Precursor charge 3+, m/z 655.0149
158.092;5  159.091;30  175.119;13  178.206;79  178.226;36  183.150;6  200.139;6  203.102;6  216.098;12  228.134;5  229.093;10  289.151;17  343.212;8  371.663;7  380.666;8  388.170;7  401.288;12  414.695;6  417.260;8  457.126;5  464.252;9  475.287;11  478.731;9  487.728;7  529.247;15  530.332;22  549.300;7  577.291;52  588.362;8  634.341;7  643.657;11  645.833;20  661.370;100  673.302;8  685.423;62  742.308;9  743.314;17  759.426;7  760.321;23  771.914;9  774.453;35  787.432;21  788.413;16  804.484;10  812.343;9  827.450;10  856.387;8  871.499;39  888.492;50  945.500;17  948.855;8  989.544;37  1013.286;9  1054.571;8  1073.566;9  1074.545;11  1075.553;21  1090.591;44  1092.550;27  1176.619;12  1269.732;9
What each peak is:
ion	m/z
y6	685.423
b4	577.291
b7	888.492
y7	871.499
imm W	159.091
b9	1092.550
y9	1075.553
b6	787.432
b8	945.500
b4++	289.151
y10	1176.619
y4	475.287
b8-H2O++	464.252
y5	588.362
b3	417.260
y6++	343.212
a4	549.300
Possible identities:
1) RFIC(cam)PLTGM(ox)WPINTLK (almost certain, 99%)
Chemical formula: C90H143N23O22S2
Calculated monoisotopic mass: 1962.0219 Da
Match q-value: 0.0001
Residues whose order the peaks leave open: R1-I3, P5-L6, N13-K16
Likely also present: NNKDSNSLTTNIMEILR (3+), giving y1 175.119, b2 229.093, y3 401.288, y4 530.332, y5 661.370, b7 760.321, y6 774.453, y8 989.544, y9 1090.591

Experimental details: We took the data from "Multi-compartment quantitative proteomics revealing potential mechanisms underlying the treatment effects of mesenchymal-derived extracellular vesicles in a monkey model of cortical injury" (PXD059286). Derived from Macaca mulatta. Experimental condition: material: depleted plasma; health: cortical injury of primary motor cortex; time: 14 days after injury (before second infusion). The enzyme used for digestion was trypsin. Spectra were acquired by HCD fragmentation; the instrument was Orbitrap Fusion Lumos.